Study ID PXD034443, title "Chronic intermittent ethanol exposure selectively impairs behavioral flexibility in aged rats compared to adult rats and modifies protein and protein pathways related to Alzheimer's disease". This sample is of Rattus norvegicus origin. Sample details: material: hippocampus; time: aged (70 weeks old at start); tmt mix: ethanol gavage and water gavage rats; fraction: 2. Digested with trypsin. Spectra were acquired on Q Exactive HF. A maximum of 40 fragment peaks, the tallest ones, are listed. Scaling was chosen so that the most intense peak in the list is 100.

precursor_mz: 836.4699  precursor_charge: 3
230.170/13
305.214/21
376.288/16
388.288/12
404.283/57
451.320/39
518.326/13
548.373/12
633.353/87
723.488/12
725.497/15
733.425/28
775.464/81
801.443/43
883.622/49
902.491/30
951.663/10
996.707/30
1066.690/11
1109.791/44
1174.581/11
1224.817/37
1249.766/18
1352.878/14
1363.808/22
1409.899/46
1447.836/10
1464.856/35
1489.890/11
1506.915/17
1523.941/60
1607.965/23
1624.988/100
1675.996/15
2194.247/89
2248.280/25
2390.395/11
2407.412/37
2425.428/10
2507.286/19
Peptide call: [TMTpro]-VNDVC[Trioxidation]TNGQDLIK[TMTpro]K[TMTpro] (85%) or anything else (15%)
Chemical formula: C88[13C]21H186N22[15N]6O35S; Calculated mass: 2506.3883 Da; Precursor mass error: -0.2 ppm; Intensity explained: 53%; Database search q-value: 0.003
Annotation:
230.170/13 (?)
305.214/21 (tag ion)
376.288/16 (a1)
388.288/12 (?)
404.283/57 (b1)
451.320/39 (y1)
518.326/13 (b2)
548.373/12 (?)
633.353/87 (b3)
723.488/12 (?)
725.497/15 (?)
733.425/28 (?)
775.464/81 (?)
801.443/43 (?)
883.622/49 (y2)
902.491/30 (?)
951.663/10 (?)
996.707/30 (y3)
1066.690/11 (?)
1109.791/44 (y4)
1174.581/11 (?)
1224.817/37 (y5)
1249.766/18 (?)
1352.878/14 (y6)
1363.808/22 (?)
1409.899/46 (y7)
1447.836/10 (?)
1464.856/35 (?)
1489.890/11 (?)
1506.915/17 (y8-NH3)
1523.941/60 (y8)
1607.965/23 (y9-NH3)
1624.988/100 (y9)
1675.996/15 (?)
2194.247/89 (?)
2248.280/25 (?)
2390.395/11 (?)
2407.412/37 (?)
2425.428/10 (?)
2507.286/19 (?)